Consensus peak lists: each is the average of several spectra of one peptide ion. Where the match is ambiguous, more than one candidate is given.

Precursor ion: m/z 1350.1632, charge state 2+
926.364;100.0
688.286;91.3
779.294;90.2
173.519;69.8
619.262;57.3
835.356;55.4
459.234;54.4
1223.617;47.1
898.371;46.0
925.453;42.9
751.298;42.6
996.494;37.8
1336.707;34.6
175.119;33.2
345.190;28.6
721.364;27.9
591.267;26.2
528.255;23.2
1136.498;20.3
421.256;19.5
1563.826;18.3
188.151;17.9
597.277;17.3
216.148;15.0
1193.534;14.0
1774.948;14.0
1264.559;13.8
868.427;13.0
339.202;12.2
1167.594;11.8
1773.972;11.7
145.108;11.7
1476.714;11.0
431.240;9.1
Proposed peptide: (itraq4)-AENC(cam)C(cam)FPLGAVLGGIAGFGNEVFR
Confidence: confident
Modifications: an iTRAQ 4-plex tag on the N-terminus, carbamidomethylation on C4 and carbamidomethylation on C5 | Elemental formula: C117[13C]3H183N32[15N]O34S2 | Theoretical neutral mass: 2698.3118 Da | Order not fixed by the main ion series: P7-L8, G13-I15, G19-E21, V22-F23
Marked peaks: 145.108 is tag ion, 175.119 is y1, 188.151 is a1, 216.148 is b1, 339.202 is internal PLGA, 345.190 is b2, 421.256 is y3, 431.240 is a3, 459.234 is b3, 591.267 is a4, 619.262 is b4, 721.364 is y6, 751.298 is a5, 779.294 is b5, 868.427 is y7, 898.371 is a6, 925.453 is y8, 926.364 is b6, 996.494 is y9, 1136.498 is b8, 1193.534 is b9, 1223.617 is y12, 1264.559 is b10, 1336.707 is y13, 1476.714 is b12, 1563.826 is y16, 1773.972 is y18, 1774.948 is y18 M+1

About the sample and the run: The sample comes from Plasmodium falciparum. The fragments were produced by HCD.